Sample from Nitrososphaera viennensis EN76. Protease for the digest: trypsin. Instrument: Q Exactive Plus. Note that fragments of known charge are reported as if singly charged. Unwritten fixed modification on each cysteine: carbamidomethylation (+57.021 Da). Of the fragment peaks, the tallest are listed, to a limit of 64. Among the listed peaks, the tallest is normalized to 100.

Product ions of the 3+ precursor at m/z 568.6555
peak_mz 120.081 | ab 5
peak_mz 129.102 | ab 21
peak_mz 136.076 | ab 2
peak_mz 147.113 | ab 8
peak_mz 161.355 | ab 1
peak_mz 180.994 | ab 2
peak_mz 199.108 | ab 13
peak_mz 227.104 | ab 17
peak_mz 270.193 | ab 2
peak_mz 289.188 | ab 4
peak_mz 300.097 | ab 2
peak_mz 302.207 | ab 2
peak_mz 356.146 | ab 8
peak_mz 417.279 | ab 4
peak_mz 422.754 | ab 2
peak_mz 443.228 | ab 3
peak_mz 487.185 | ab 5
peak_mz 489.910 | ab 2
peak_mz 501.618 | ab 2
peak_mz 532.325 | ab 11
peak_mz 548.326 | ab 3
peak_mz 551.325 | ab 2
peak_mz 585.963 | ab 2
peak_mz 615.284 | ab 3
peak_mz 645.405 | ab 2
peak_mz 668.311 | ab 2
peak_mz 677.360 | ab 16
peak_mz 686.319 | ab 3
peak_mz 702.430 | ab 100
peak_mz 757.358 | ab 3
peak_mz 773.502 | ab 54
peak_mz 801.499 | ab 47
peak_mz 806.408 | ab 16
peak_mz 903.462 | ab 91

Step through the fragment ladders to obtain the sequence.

The precursor ion (m/z 568.6555, charge 3+) has a neutral mass of 1702.945 Da.

y ladder from the C-terminus, baseline water + proton = 19.018:
y1 147.113: +128.095 = K
y3 289.188: +142.075 = tentatively A + A
y4 417.279: +128.091 = K
y5 548.326: +131.047 = M
y6 677.360: +129.034 = E
y7 806.408: +129.048 = E
y8 903.462: +97.054 = P
Interval from the last y ion to the full peptide (MH+): 800.49 = a gap that this step does not resolve

b series, N-terminal residue first, counted from a proton (1.007):
b2 270.193: +269.186 = a gap, perhaps L/I + R
b4 532.325: +262.132 = a gap, perhaps V + Y
b5 645.405: +113.080 = L/I
b6 702.430: +57.025 = G
b7 801.499: +99.069 = V

What the steps support is <gap 269.186><gap 262.132>LGVPEEMK<gap 142.075>K; they leave the rest open. Leu and Ile weigh the same, so both are written L.

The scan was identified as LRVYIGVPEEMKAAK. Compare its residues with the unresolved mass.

The gap of 269.186 is LR, calculated 269.185.
The gap of 262.132 is VY, calculated 262.132.
The gap of 142.075 is AA, calculated 142.074.
The whole peptide comes to 1702.944 Da, against 1702.945 measured.

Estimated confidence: 0.99
Assignments: 702.430 (b6), 903.462 (y8), 773.502 (a7), 801.499 (b7), 129.102 (y1-H2O), 227.104 (int PE), 806.408 (y7), 677.360 (y6), 199.108 (int PE-CO), 532.325 (b4), 147.113 (y1), 356.146 (int PEE), 487.185 (int PEEM), 417.279 (y4), 289.188 (y3), 686.319 (int PEEMKA), 443.228 (y8-H2O^2), 548.326 (y5), 615.284 (int PEEMK), 645.405 (b5), 136.076 (Imm-Y), 270.193 (b2)